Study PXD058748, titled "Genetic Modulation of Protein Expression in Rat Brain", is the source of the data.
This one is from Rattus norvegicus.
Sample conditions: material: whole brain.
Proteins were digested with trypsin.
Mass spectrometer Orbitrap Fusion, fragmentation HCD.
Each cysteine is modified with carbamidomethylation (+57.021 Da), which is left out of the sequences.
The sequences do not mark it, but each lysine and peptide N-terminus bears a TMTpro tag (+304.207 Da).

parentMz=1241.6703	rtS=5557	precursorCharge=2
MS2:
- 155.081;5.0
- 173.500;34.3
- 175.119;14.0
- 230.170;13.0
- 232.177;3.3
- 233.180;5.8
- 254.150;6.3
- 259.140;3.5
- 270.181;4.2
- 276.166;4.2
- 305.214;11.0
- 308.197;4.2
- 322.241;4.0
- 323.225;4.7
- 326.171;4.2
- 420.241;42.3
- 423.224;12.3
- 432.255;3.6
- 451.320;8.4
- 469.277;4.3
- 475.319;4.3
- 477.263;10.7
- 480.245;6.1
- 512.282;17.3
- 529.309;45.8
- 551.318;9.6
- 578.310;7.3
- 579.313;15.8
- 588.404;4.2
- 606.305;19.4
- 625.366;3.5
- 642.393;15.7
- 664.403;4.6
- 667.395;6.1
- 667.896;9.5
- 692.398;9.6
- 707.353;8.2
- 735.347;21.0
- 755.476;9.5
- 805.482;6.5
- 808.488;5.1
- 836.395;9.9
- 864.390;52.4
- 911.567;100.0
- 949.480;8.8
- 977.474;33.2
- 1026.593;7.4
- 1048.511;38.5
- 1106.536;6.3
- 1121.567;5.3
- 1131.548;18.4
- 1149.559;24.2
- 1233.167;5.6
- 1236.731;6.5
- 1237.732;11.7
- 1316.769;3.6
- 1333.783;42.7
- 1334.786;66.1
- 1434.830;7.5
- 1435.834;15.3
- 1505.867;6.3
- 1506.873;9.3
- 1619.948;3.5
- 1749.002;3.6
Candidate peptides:
1. DGEEELATPPLDGVILPGVTR 99%
Molecular formula: C103[13C]7H181N25[15N]2O37
Monoisotopic mass: 2481.3287 Da
Precursor error: -1.1 ppm
Cleavages seen: 17 of 20
Measured neutral mass: 2481.326 Da
Matched peaks:
155.081  PG internal
175.119  y1
254.150  PGV internal
259.140  y2-NH3
270.181  GVI internal
276.166  y2
305.214  whole tag
308.197  PPL internal
326.171  PLD internal
420.241  b1
423.224  PPLD internal
432.255  y4
477.263  b2
480.245  PPLDG internal
512.282  y5-NH3
529.309  y5
578.310  a3
579.313  PPLDGV internal
606.305  b3
625.366  y6-NH3
642.393  y6
667.395  y13^2
667.896  y13^2+i
707.353  a4
735.347  b4
755.476  y7
836.395  a5
864.390  b5
911.567  y9
949.480  a6
977.474  b6
1026.593  y10
1048.511  b7
1121.567  a8
1131.548  b8-H2O
1149.559  b8
1233.167  p-NH3^2
1236.731  y12
1333.783  y13
1334.786  y13+i
1434.830  y14
1505.867  y15
1506.873  y15+i